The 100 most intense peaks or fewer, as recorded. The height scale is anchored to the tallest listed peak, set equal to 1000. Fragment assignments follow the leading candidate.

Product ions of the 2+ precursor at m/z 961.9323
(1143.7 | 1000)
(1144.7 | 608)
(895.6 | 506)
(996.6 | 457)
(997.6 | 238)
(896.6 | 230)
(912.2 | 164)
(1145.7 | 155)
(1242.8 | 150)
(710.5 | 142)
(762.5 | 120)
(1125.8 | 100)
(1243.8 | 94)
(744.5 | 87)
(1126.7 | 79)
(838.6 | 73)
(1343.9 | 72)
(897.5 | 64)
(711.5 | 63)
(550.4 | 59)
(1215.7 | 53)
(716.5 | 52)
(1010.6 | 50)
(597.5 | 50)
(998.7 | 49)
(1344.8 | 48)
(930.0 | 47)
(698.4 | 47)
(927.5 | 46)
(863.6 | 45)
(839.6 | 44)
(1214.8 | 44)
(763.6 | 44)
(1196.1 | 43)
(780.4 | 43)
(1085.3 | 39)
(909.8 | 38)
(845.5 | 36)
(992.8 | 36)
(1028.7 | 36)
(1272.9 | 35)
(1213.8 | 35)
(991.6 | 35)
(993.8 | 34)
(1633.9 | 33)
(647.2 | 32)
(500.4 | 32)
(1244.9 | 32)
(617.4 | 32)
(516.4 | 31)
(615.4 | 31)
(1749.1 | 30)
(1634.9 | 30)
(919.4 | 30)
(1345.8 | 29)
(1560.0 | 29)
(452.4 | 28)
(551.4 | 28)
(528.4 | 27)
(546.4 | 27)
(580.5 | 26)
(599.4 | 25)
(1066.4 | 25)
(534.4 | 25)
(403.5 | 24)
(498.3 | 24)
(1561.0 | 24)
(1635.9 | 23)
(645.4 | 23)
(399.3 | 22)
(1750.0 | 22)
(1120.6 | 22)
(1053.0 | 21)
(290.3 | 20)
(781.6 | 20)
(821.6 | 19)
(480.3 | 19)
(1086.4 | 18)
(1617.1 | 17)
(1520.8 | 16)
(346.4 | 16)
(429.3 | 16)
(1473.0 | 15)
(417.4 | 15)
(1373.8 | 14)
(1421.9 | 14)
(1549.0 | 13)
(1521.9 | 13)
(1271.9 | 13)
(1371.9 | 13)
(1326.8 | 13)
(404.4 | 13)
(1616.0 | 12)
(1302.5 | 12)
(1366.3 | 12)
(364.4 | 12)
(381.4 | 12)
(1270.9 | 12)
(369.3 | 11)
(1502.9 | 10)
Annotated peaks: 290.3: y2, 403.5: y3, 550.4: y4, 710.5: y5, 838.6: y6, 895.6: y7, 996.6: y8, 1143.7: y9, 1242.8: y10, 1343.9: y11, 1560.0: y13, 580.5: b5, 927.5: b8, 1028.7: b9, 1213.8: b11, 1520.8: b13, 1633.9: b14, 1125.8: y9-H2O, 762.5: b7-H2O, 1010.6: b9-H2O, 551.4: y4 M+1, 711.5: y5 M+1, 763.6: b7-H2O M+1, 839.6: y6 M+1, 896.6: y7 M+1, 997.6: y8 M+1, 1144.7: y9 M+1, 1243.8: y10 M+1, 1344.8: y11 M+1, 1521.9: b13 M+1, 1561.0: y13 M+1, 1634.9: b14 M+1
Candidate sequences:
1. FSEST(fo)TVFTGQC(cam)FIDR (prob. 40%)
2. FSES(fo)TTVFTGQC(cam)FIDR (prob. 20%)
3. FSESTT(fo)VFTGQC(cam)FIDR (prob. 20%)
4. (fo)-FSESTTVFTGQC(cam)FIDR (prob. 5%)
Positional isomers that this scan does not fully resolve.
Protein's organism: Gallus gallus
Observed mass: 1921.850 Da

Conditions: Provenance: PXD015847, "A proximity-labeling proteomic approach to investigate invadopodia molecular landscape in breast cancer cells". Sample origin: Homo sapiens. BioID proximity biotinylation was used to map the in-cell neighbours of the invadopodia protein Tks5 in MDA-MB-231 breast cancer cells seeded on gelatin. Biotinylated proteins captured from cells expressing full-length Tks5-BirA*, PX-domain-deleted Tks5-BirA* (short form, not localized to invadopodia) or BirA* alone were compared by label-free quantification, with biological duplicates each injected three times. Experimental condition: strain: MDA-MB-231; material: cells; extract: avidin pulldown of biotinylated proteins. Digestion: trypsin. Run on LTQ Orbitrap Velos. Fragment tolerance: 0.5 m/z.